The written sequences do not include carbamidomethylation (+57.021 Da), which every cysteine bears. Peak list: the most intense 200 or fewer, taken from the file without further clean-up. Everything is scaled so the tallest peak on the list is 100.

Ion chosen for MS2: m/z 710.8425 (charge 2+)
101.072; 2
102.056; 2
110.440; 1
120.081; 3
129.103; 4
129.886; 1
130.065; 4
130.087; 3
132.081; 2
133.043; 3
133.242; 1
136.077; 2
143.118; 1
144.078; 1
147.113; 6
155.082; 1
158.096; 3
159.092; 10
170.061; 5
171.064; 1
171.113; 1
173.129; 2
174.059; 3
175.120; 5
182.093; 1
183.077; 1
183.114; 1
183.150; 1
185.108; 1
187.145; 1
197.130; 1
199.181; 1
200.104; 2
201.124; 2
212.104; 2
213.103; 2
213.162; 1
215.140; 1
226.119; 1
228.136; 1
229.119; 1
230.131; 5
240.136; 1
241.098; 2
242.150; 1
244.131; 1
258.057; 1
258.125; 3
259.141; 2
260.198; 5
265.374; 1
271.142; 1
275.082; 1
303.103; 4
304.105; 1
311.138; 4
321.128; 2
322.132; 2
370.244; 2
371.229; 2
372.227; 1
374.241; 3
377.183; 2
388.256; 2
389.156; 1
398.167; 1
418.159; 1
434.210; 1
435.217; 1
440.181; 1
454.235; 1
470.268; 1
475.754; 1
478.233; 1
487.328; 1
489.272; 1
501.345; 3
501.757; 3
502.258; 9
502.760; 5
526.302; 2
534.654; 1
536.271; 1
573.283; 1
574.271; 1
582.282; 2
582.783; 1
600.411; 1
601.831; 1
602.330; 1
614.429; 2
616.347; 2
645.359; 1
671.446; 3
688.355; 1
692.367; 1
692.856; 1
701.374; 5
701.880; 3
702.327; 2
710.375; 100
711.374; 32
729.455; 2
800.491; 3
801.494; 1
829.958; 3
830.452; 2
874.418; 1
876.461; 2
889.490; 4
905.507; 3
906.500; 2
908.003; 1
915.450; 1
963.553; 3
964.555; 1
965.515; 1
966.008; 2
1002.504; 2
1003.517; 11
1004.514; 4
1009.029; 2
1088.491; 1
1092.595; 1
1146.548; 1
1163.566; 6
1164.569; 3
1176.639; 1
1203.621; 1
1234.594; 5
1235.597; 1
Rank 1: WACNCDLLQLK [almost certain, 99%]
Explained intensity: 28%; Cleavages seen: 10 of 10; Taxon: Homo sapiens; Measured neutral mass: 1419.670 Da; Order taken from the database: none
Fragment annotation:
m/z 1003.517: y8
m/z 159.092: imm W
m/z 502.258: y8++
m/z 1163.566: y9
m/z 147.113: y1
m/z 502.760: y8++ iso1
m/z 230.131: a2
m/z 1234.594: y10
m/z 260.198: y2
m/z 1004.514: y8 iso1
m/z 129.103: y1-H2O
m/z 889.490: y7
m/z 1164.569: y9 iso1
m/z 501.345: y4
m/z 130.087: y1-NH3
m/z 258.125: b2
m/z 133.043: imm C(cam)
m/z 388.256: y3
m/z 729.455: y6
m/z 101.072: imm Q
m/z 614.429: y5
m/z 702.327: parent-NH3++
m/z 582.282: y9++
m/z 371.229: y3-NH3
m/z 370.244: y3-H2O
m/z 573.283: y9-H2O++
m/z 1235.597: y10 iso1
m/z 582.783: y9++ iso1
m/z 1146.548: y9-NH3
m/z 418.159: b3

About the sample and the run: Sample organism: Homo sapiens. Sample details: material: colorectal tissue, microdissected cells (FFPE); clinical group: adenoma. Enzyme: trypsin. MS/MS fragmentation: HCD.